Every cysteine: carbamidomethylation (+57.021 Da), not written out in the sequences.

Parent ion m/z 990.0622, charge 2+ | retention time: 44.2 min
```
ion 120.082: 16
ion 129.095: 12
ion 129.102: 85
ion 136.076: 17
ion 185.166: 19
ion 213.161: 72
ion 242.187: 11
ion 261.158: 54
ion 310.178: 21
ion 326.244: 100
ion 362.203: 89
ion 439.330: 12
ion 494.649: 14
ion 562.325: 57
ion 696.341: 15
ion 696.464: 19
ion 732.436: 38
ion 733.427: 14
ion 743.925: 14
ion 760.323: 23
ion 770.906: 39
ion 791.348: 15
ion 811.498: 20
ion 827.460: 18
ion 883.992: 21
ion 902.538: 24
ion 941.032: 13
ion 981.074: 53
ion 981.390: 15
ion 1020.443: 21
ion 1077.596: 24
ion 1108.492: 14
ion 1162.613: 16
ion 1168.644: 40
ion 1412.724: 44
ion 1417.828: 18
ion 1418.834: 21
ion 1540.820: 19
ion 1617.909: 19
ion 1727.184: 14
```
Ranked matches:
1. VLLLKEDHEGLGISITGGK - 99%
Modifications: none
Molecular formula: C88H151N23O28
Precursor mass error: -0.0 ppm
Bond coverage: 11 of 18
Protein: Golgi-associated PDZ and coiled-coil motif-containing protein (GOPC, Q9HD26)
Location: 289-307
Organism: Homo sapiens
Observed mass: 1978.110 Da
Order not fixed by the main ion series: V1-L2, H8-E9, G10-L11, G12-I13, S14-I15, G17-K19
Peak annotations: y1-H2O = 129.102, a2 = 185.166, b2 = 213.161, int LK = 242.187, y3 = 261.158, b3 = 326.244, y4 = 362.203, b4 = 439.330, y6 = 562.325, b6 = 696.464, y8 = 732.436, b14-H2O^2+ = 743.925, y15^2+ = 770.906, b7 = 811.498, y16^2+ = 827.460, y17^2+ = 883.992, y10 = 902.538, precursor-H2O^2+ = 981.074, b9 = 1077.596, y12 = 1168.644, y14 = 1412.724, b13 = 1417.828, b13 isotope = 1418.834, y15 = 1540.820, b15 = 1617.909

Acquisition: Source species: Homo sapiens. The peptides come from proteins digested with trypsin. Method used for fragmentation: HCD.